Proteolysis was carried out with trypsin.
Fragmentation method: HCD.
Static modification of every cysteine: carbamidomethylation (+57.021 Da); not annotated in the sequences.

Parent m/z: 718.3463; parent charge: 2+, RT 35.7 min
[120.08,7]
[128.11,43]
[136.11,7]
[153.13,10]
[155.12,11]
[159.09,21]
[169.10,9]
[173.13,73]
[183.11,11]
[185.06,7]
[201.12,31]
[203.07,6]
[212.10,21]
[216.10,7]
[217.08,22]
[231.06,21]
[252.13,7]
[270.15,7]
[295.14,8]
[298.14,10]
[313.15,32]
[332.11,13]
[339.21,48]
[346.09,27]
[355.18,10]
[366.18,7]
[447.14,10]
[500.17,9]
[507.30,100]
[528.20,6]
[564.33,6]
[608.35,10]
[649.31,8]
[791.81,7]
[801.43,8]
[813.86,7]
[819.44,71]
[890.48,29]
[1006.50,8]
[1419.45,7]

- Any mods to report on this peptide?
  Yes, a heavy SILAC label on K13.

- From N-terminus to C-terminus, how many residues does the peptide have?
  Peptide length = 13 residues.

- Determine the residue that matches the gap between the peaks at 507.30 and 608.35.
  The peaks are 101.05 apart, matching threonine (T) with residue mass 101.05.

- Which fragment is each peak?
  - 153.13: y1
- 339.21: y2
- 507.30: y4
- 608.35: y5
- 819.44: y7
- 890.48: y8
- 201.12: b2
- 136.11: y1-NH3
- 801.43: y7-H2O
- 183.11: b2-H2O
- 298.14: b3-H2O
- 528.20: b5-H2O
- 173.13: a2
- 169.10: AP internal
- 203.07: DD-CO internal
- 212.10: PN internal
- 216.10: NT internal
- 217.08: TD internal
- 231.06: DD internal
- 252.13: TPA-H2O internal
- 270.15: TPA internal
- 295.14: PNT-H2O internal
- 313.15: PNT internal
- 332.11: TDD internal
- 346.09: DDD internal
- 355.18: PAW internal
- 447.14: TDDD internal
- 159.09: Imm-W

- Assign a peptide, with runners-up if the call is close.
  VTDDDAPNTPAWK(+6)
Conf.: 0.99

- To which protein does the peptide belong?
  Cadherin-1 (Cdh1, P09803), residues 400 to 412.

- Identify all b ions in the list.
  b2.

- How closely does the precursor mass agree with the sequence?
  The calculated m/z equals 718.3434; accordingly, the error equals +4.0 ppm.